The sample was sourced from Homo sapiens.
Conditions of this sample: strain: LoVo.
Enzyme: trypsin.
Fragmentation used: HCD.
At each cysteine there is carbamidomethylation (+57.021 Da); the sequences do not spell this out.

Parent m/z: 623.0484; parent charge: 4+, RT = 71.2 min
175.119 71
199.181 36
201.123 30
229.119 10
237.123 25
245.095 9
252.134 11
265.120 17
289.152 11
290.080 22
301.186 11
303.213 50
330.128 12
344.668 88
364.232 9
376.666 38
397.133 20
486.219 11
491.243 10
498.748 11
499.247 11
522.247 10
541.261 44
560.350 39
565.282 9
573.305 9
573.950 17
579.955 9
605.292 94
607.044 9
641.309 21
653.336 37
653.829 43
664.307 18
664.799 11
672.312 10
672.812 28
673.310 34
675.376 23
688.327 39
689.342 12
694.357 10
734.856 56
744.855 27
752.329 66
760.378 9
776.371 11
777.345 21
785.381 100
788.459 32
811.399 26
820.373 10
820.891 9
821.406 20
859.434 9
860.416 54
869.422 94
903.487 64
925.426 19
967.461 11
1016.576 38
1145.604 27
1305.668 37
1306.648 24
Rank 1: FKDDVM(+15.99)PATYCEIDLDKEKR (very high)
Modifications: oxidation on M6 | Formula: C107H169N27O37S2 | Precursor mass error: +1.2 ppm | Share of listed intensity explained: 63% | Cleavages seen: 14 of 19 | Protein match: Transmembrane 9 superfamily member 3 (TM9SF3, Q9HD45) | Protein positions: 98-117 | Measured neutral mass: 2488.164 Da
Matched peaks:
785.381,y12++
869.422,y14++
605.292,b5
175.119,y1
752.329,b6
903.487,y7
734.856,y11++
860.416,y14-H2O++
303.213,y2
560.350,y4
688.327,b6-CH4SO
1016.576,y8
376.666,b6++
1305.668,y10
653.336,y10++
788.459,y6
201.123,internal-ID-CO
1145.604,y9
237.123,internal-TY-CO
675.376,y5
290.080,internal-CE
265.120,internal-TY
330.128,internal-DDV
776.371,y12-H2O++
229.119,internal-ID
579.955,y14+++
820.891,y13++
607.044,precursor-CH4SO++++
245.095,internal-M(+15.99)P
573.305,y9++